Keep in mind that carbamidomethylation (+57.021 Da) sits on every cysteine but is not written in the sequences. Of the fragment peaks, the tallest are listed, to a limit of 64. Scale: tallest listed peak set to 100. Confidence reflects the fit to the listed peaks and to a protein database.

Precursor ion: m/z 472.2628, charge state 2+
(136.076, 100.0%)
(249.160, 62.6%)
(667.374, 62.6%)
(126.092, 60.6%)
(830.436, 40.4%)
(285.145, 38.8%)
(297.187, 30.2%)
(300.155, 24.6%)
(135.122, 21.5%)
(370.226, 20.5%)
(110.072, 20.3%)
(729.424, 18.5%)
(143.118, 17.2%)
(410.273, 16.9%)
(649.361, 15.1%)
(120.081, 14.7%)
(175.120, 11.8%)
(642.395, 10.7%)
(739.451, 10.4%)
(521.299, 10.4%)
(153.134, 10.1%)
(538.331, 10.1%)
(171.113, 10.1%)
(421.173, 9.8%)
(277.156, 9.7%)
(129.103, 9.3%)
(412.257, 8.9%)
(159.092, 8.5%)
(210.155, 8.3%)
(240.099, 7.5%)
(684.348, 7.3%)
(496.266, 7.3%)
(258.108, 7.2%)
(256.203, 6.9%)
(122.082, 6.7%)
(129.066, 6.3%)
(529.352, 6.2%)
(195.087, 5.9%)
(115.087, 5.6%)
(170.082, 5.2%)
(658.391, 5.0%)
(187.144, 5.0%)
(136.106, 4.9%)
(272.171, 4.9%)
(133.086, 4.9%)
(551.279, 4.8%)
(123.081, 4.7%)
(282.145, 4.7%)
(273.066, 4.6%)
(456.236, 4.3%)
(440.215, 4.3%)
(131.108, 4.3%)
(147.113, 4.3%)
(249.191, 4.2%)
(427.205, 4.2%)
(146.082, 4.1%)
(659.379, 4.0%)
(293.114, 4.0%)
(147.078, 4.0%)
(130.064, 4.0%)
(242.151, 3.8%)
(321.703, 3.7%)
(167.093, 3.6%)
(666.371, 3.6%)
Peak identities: y_1 at 153.134; y_2 at 210.155; y_3 at 297.187; y_4 at 410.273; y_5 at 538.331; y_6 at 667.374; y_7 at 830.436; b_2 at 277.156; y_1-H2O at 135.122; y_1-NH3 at 136.106; y_5-NH3 at 521.299; y_6-H2O at 649.361; a_2 at 249.160; internal-EQ-H2O at 240.099; internal-QL at 242.151; internal-EQ at 258.108; internal-YE at 293.114; internal-YEQ at 421.173; immonium Y at 136.076
Match: LYEQLSGK[Label:13C(6)]
Chance of being right: 99%
PTMs: a heavy SILAC label on K8; Error: -0.8 ppm; Matched intensity: 50%; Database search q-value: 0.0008; Organism: Mus musculus; Measured neutral mass: 942.511 Da; Stretches of unproven order: none

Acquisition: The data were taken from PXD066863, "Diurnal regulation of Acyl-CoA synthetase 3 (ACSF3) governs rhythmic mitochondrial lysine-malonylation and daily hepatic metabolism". The specimen is from Mus musculus. The study asks how the mitochondrial enzyme ACSF3 drives daily rhythms of protein lysine malonylation and hepatic metabolism. Livers from control shRNA and Acsf3 knockdown mice were collected around the clock, spiked with a common heavy SILAC liver reference, and malonylated peptides were enriched and quantified. Sample details: material: liver; genotype: Acsf3 knockdown (sh-Acsf3); time: 21 hour; extract: anti-malonyl-lysine antibody enrichment; spike-in: heavy SILAC liver reference mix. Protein digestion was performed with trypsin. Instrument: Orbitrap Exploris 480; fragmentation: HCD.